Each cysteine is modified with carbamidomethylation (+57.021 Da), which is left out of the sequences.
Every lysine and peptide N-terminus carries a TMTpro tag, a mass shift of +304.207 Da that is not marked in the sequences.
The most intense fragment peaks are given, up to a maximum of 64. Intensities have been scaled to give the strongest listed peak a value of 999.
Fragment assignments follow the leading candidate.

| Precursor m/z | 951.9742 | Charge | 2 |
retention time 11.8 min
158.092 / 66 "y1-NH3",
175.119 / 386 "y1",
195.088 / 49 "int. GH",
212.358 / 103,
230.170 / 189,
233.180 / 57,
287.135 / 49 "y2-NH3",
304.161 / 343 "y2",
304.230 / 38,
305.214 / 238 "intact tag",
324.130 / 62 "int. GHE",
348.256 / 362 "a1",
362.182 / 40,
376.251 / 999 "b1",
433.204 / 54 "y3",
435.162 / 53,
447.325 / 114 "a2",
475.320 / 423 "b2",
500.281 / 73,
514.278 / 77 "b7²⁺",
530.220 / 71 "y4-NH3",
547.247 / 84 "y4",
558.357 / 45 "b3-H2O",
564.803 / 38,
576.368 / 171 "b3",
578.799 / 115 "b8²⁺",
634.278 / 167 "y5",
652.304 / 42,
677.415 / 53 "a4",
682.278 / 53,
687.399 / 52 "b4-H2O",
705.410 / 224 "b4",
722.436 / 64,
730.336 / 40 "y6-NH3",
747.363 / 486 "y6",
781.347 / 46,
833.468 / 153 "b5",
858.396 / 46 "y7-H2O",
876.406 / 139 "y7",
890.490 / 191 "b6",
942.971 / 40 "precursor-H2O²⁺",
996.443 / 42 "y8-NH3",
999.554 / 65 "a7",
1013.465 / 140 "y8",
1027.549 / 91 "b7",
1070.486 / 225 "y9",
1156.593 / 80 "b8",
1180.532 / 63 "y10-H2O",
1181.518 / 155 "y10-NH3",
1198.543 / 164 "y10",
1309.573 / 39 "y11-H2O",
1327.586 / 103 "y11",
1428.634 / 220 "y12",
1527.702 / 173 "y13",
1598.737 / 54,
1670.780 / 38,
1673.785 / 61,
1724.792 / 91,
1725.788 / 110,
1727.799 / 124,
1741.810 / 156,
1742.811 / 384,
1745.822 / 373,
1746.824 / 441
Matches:
#1 AVTEQGHELSNEER (very strong, 99%)
Modifications: only the fixed ones | Molecular formula: C72[13C]7H128N22[15N]2O30 | Theoretical neutral mass: 1901.9404 Da | Explained intensity: 72% | Bonds covered: 13 of 13 | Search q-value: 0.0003 | Organism: Rattus norvegicus | Measured neutral mass: 1901.934 Da | Stretches of unproven order: none

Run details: Species of origin: Rattus norvegicus. Sample conditions: material: whole brain. The digest was prepared with trypsin. Which instrument and fragmentation? Orbitrap Fusion and HCD.